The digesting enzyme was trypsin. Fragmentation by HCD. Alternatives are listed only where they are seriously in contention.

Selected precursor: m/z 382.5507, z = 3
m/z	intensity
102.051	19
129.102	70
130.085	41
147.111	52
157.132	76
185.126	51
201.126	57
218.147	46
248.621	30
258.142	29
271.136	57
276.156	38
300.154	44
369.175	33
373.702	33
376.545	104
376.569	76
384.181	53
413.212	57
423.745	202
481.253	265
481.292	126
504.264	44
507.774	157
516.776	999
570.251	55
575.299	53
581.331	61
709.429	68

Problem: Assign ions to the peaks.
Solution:
147.111 y1
581.331 y5
709.429 y6
423.745 y7 2+
481.253 y8 2+
516.776 y9 2+
185.126 b2
300.154 b3
129.102 y1-H2O
130.085 y1-NH3
507.774 y9-H2O 2+
157.132 a2
376.545 prec-H2O 3+

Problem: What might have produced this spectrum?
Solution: IADHKLSSFK (0.99)

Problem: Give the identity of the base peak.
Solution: The peak at m/z 516.776 comes from y9 2+, that is, the last 9 residues (ADHKLSSFK), charge 2+.

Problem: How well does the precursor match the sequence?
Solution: Compared with the calculated m/z (382.5486), the error amounts to +5.4 ppm.